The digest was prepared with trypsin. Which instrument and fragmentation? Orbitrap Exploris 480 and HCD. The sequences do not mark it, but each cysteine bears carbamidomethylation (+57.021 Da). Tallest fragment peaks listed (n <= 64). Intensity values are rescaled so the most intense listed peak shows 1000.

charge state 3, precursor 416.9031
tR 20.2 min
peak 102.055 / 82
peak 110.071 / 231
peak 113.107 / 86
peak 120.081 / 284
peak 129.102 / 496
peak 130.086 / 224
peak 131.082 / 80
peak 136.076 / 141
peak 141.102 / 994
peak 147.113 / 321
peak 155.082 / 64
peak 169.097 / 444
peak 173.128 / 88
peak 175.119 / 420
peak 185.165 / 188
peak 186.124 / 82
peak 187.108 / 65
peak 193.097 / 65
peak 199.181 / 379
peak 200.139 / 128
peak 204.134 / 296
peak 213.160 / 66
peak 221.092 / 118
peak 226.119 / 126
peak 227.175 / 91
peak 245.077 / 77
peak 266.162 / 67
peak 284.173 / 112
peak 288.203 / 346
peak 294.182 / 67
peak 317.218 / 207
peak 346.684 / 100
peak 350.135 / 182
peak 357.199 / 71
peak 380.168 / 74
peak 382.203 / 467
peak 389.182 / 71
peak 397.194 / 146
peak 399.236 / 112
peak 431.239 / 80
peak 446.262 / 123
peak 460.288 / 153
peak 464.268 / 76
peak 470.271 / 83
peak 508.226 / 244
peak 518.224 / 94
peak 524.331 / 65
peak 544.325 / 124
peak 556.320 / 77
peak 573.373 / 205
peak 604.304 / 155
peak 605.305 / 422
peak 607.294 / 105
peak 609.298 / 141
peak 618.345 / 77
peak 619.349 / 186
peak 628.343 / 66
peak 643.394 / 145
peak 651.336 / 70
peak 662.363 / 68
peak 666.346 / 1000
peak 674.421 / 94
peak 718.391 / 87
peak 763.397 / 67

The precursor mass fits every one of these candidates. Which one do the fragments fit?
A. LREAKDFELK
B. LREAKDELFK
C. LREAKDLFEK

LREAKDELFK, labeled B. Matches (b and y ions) = 5 for A, 7 for B and 5 for C.

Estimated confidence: 0.99
Identified fragments:
147.113 y1
294.182 y2
204.134 y3(2+)
651.336 y5
399.236 b3
470.271 b4
357.199 b6(2+)
129.102 y1-H2O
130.086 y1-NH3
382.203 b3-NH3
102.055 imm. E
120.081 imm. F